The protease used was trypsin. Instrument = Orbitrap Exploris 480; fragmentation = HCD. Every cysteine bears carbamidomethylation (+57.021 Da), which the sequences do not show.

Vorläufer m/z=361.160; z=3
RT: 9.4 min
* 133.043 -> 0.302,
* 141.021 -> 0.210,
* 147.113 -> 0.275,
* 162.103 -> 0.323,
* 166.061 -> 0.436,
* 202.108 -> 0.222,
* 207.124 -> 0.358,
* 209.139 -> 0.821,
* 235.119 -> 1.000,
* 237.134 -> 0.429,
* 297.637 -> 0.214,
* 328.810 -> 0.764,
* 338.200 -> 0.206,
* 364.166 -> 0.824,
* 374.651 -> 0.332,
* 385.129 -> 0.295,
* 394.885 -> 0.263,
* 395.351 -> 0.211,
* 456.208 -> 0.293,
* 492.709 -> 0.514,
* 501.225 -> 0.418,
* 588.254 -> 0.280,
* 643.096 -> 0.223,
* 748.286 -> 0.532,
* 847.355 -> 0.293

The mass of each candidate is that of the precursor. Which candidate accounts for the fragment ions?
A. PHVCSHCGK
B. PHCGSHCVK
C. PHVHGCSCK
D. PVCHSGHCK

A: PHVCSHCGK. Matched ions (b and y): 9 for A, 4 for B, 6 for C and 4 for D.

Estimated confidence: very strong, 99%
Fragment matches: 133.043 [imm. C(cam)]; 147.113 [y1]; 207.124 [a2]; 209.139 [internal HV-CO]; 235.119 [b2]; 237.134 [internal HV]; 328.810 [y8+++]; 364.166 [y3]; 374.651 [y6++]; 385.129 [internal CSH]; 492.709 [y8++]; 501.225 [y4]; 588.254 [y5]; 748.286 [y6]; 847.355 [y7]